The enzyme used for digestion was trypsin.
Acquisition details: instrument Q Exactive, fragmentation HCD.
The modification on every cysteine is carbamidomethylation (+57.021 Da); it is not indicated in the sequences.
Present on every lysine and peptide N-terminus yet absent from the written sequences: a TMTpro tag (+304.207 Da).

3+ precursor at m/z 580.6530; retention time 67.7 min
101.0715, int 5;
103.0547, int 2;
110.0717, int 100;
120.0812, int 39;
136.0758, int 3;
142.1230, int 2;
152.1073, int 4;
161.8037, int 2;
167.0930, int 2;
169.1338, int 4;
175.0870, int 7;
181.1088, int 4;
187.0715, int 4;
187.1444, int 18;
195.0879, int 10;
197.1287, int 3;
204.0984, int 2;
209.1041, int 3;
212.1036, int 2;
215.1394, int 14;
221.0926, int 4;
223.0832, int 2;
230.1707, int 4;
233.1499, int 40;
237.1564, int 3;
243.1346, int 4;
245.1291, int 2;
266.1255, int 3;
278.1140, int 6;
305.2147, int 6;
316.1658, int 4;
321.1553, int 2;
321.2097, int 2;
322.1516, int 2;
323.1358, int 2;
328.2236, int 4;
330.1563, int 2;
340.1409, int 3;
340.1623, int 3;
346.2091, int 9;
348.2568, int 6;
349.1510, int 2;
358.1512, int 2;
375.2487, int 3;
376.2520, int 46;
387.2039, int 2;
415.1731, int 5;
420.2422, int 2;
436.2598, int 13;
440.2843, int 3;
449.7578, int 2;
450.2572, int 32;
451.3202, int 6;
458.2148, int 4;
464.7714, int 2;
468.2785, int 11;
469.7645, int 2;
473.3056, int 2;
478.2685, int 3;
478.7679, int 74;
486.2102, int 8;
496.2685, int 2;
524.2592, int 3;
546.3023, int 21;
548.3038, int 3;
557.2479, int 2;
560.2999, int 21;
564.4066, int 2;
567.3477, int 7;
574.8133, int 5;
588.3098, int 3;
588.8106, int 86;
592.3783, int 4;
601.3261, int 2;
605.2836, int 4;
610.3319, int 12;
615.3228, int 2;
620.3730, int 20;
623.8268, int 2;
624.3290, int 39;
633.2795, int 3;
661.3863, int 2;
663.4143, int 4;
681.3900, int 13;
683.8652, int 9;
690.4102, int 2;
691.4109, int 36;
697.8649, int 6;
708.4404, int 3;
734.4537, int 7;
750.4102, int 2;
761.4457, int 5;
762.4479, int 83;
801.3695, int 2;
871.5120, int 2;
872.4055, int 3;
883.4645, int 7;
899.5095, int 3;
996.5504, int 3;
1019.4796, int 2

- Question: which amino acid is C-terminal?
  Leucine or isoleucine [L/I].

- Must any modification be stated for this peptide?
  None to report.

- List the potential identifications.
  APFAAHGYGAFLTL, 99%

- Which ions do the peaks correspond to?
  110.0717: imm. H, 120.0812: imm. F, 136.0758: imm. Y, 167.0930: int HG-CO, 181.1088: int AH-CO, 195.0879: int HG, 209.1041: int AH, 215.1394: y2-H2O, 221.0926: int GY, 233.1499: y2, 245.1291: int PF, 266.1255: int AHG, 278.1140: int GYG, 305.2147: tag ion, 316.1658: int PFA, 328.2236: y3-H2O, 348.2568: a1, 349.1510: int GYGA, 358.1512: int HGY, 376.2520: b1, 387.2039: int PFAA, 415.1731: int HGYG, 450.2572: b6++, 469.7645: b7-H2O++, 473.3056: b2, 478.7679: b7++, 524.2592: int PFAAH, 560.2999: b8++, 588.8106: b9++, 592.3783: a3, 615.3228: b10-H2O++, 620.3730: b3, 624.3290: b10++, 663.4143: a4, 691.4109: b4, 697.8649: b11++, 734.4537: a5, 762.4479: b5, 871.5120: a6, 899.5095: b6

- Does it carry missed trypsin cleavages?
  None.

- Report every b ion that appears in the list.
  b1, b2, b3, b4, b5, b6, b7, b8, b9, b10 and b11.

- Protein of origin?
  Proteasome subunit beta type-2 (PSMB2, P49721), residues 127 to 140.